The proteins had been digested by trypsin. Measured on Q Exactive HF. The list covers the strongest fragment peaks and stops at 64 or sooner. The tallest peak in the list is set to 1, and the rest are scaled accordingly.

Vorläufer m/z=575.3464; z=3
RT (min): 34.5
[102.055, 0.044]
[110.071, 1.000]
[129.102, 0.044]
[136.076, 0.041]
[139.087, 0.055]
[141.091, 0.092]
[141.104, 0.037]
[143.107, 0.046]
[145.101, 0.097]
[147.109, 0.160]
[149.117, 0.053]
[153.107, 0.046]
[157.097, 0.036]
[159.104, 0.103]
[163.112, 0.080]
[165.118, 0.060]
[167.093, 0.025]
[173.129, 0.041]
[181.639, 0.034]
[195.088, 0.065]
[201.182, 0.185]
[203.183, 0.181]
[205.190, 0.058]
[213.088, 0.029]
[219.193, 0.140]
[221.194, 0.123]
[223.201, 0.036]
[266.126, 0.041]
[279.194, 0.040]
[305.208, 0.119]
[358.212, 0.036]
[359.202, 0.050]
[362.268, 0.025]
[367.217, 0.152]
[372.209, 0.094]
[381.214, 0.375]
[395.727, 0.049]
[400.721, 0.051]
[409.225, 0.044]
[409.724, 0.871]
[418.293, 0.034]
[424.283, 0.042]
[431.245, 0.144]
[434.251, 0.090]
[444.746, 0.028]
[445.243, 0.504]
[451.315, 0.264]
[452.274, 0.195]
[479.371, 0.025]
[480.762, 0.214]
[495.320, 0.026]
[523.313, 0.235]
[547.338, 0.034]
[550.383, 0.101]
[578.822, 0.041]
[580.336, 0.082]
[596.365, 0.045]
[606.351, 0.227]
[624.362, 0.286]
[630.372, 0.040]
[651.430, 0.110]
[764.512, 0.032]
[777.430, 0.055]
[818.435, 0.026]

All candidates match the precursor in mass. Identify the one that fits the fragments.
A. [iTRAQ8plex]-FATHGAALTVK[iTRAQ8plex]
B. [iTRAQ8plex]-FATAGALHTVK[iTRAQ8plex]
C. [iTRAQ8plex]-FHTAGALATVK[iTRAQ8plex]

A, which is [iTRAQ8plex]-FATHGAALTVK[iTRAQ8plex]. Ion types: b and y; matched: 12 for A, 6 for B and 8 for C.

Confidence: 0.99
Identified fragments: imm(H) = 110.07, b5++ = 409.72, b6++ = 445.24, b4++ = 381.21, b3+ = 624.36, y1+ = 451.32, b2+ = 523.31, b3-H2O+ = 606.35, b7++ = 480.76, b1+ = 452.27, cleaved tag = 305.21, y3+ = 651.43, y2+ = 550.38, b4-H2O++ = 372.21, internal HG = 195.09, b5-H2O++ = 400.72, a3+ = 596.37, a1+ = 424.28, b9-H2O++ = 578.82, y4+ = 764.51, a2+ = 495.32, b5+ = 818.44, internal HG-CO = 167.09